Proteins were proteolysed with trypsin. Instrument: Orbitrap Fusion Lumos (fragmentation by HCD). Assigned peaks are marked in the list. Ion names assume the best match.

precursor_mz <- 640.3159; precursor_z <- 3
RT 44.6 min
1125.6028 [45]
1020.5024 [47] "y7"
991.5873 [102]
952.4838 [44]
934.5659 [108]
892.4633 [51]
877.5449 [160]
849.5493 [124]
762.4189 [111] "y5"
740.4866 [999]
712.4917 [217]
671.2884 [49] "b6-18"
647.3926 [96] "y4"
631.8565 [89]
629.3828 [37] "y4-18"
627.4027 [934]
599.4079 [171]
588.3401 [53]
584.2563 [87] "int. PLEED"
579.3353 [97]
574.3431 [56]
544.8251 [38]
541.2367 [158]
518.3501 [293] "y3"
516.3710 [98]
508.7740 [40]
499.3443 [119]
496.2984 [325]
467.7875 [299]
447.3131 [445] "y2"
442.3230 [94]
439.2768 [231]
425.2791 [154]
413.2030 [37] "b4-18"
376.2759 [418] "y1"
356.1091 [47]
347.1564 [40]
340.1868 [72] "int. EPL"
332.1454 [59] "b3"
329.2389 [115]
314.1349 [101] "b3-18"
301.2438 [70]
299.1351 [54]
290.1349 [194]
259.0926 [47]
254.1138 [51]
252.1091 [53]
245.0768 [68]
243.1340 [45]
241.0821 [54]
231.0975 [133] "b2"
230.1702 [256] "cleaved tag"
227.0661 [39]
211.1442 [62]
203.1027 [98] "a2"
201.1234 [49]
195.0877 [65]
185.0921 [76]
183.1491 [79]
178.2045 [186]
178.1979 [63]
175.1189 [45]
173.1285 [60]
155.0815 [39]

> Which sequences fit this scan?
{"TETVEEPLEEDEAAK[TMT6plex]": "99%"}

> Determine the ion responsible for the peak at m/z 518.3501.
m/z 518.3501 is assigned as y3, that is, the last 3 residues (AAK), charge 1+.